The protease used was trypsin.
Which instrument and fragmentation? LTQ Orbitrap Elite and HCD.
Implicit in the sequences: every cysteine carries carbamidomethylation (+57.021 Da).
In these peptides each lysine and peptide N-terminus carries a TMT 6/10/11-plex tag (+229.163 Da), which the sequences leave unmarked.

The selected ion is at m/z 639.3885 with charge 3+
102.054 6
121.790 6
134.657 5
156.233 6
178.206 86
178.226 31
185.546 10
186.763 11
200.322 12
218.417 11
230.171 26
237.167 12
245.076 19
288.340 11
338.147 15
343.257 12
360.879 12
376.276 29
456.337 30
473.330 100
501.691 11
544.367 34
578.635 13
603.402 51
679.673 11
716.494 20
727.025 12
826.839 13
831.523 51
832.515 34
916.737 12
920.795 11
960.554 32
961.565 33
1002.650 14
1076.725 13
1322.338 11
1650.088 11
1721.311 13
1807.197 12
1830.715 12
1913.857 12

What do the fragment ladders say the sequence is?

With m/z 639.3885 and charge 3+, the precursor has a neutral mass of 1915.144 Da.

y series read C-terminus first; origin at water plus a proton (19.018):
y1 376.276: +357.258 = K(+229.16)
y2 473.330: +97.054 = P
y3 544.367: +71.037 = A
How far from the last y ion to MH+? 1371.78 = a gap (residues unknown)

In the b series, reading runs from the N-terminus and begins at a proton (1.007):
b1 343.257: +342.250 = L/I with the terminal +229.16
b2 456.337: +113.080 = L/I
b3 603.402: +147.065 = F
b4 716.494: +113.092 = L/I
b5 831.523: +115.029 = D
b6 960.554: +129.031 = E

b 960.554 plus y 544.367 differs from the neutral mass plus two protons by 412.24 = a gap (residues unknown)

Reading, N- to C-terminus: LLFLDE<412.24>APK (unresolved stretches are given as masses). L = Leu or Ile.

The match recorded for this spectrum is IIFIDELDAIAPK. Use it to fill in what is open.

Gap 412.24 -> LDAI (412.232)
Calculated mass 1915.144 Da; observed 1915.144 Da.

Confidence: high, 99%
Identified fragments: 102.054 [Imm-E], 230.171 [intact tag], 237.167 [y2^2], 245.076 [int(DE)], 343.257 [b1], 376.276 [y1], 456.337 [b2], 473.330 [y2], 544.367 [y3], 603.402 [b3], 716.494 [b4], 831.523 [b5], 960.554 [b6], 961.565 [b6 isotope]